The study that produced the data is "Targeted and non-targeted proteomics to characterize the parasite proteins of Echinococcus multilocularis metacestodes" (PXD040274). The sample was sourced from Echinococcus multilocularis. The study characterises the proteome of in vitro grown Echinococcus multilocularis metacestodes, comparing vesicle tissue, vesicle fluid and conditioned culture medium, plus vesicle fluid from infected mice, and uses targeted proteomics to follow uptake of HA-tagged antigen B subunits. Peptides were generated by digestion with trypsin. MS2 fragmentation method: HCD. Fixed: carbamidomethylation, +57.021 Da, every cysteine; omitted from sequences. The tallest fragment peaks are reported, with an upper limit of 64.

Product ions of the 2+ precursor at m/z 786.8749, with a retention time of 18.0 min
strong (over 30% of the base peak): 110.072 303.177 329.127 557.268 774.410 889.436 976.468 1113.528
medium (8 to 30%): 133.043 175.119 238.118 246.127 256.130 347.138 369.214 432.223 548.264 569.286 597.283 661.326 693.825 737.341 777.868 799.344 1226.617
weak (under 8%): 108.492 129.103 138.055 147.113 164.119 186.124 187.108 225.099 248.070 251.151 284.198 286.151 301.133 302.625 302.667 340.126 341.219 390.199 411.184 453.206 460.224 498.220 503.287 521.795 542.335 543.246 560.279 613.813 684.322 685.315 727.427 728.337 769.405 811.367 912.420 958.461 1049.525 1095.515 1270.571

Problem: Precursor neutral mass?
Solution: In daltons, 1571.735, from (m/z − 1.00728) × 2.

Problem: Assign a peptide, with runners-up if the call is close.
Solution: VSCIHSDLTQEQR
How sure: 0.99

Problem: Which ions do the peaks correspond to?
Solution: y1 175.119, y2 303.177, y3 432.223, y4 560.279, y5 661.326, y6 774.410, y7 889.436, y8 976.468, y9 1113.528, y9(2+) 557.268, y10 1226.617, y10(2+) 613.813, y11(2+) 693.825, y12(2+) 737.341, b2 187.108, b3 347.138, b4 460.224, b5 597.283, b7 799.344, b8 912.420, b11 1270.571, y2-NH3 286.151, y8-H2O 958.461, y9-H2O 1095.515, y9-H2O(2+) 548.264, y11-NH3(2+) 685.315, y12-H2O(2+) 728.337, b3-H2O 329.127, a5 569.286, prec-H2O(2+) 777.868, internal-HS 225.099, internal-SC 248.070, internal-IH 251.151, internal-HSD 340.126, internal-CIH 411.184, internal-IHSD 453.206, imm. H 110.072, imm. C(cam) 133.043

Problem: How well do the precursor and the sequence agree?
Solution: The mass error is -0.6 ppm, as the calculated m/z is 786.8754.